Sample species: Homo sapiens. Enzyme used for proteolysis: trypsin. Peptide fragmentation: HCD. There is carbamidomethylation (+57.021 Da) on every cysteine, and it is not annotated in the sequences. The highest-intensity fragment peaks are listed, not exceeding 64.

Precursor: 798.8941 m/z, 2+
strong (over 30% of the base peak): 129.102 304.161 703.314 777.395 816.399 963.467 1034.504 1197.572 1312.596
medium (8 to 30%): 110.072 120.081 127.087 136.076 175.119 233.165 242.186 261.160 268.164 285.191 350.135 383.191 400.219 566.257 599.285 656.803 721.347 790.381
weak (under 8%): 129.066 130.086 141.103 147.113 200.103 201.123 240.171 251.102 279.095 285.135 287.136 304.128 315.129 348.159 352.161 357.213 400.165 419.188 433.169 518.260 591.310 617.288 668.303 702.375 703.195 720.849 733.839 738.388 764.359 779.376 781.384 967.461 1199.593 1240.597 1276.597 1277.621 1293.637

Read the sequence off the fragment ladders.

Converting the precursor at m/z 798.8941 (2+) to neutral mass gives 1595.774 Da.

y ladder from the C-terminus, baseline water + proton = 19.018:
y1 175.119: +156.101 = R
y2 304.161: +129.042 = E
y3 419.188: +115.027 = D
y4 566.257: +147.069 = F
y5 703.314: +137.057 = H
y6 816.399: +113.085 = L/I
y7 963.467: +147.068 = F
y8 1034.504: +71.037 = A
y9 1197.572: +163.068 = Y
y10 1312.596: +115.024 = D
Last y -> MH+ (whole peptide): 284.18 = a gap, perhaps K + R

b ladder as read from the N-terminus, with a proton (1.007) as the base:
b2 285.191: +284.184 = a gap, perhaps K + R
b3 400.219: +115.028 = D
b(n) 781.384: +381.165 = a gap, left open

These singly charged ions give only part of the sequence: [gap 284.184]DYAFLHFDER. Leu and Ile weigh the same, so both are written L.

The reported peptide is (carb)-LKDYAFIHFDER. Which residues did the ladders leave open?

The gap of 284.184 is (carb)-LK, calculated 284.185.
The whole peptide comes to 1595.773 Da, against 1595.774 measured.

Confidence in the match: 99%
Fragment matches: y2 at 304.161 | y5 at 703.314 | y10 at 1312.596 | y7 at 963.467 | y6 at 816.399 | y8 at 1034.504 | y9 at 1197.572 | a1 at 129.102 | b3-NH3 at 383.191 | y4 at 566.257 | y1 at 175.119 | imm. Y at 136.076 | b2 at 285.191 | parent-NH3^2+ at 790.381 | b2-NH3 at 268.164 | imm. H at 110.072 | internal DYA at 350.135 | b3 at 400.219 | imm. F at 120.081 | y9^2+ at 599.285 | internal FI at 261.160 | y10^2+ at 656.803 | internal FI-CO at 233.165 | y2-NH3 at 287.136 | y3 at 419.188 | y11^2+ at 720.849 | internal DY-CO at 251.102 | internal DY at 279.095 | b10-NH3 at 1276.597 | b6 at 781.384 | b6-NH3 at 764.359 | b5-NH3 at 617.288 | internal HF at 285.135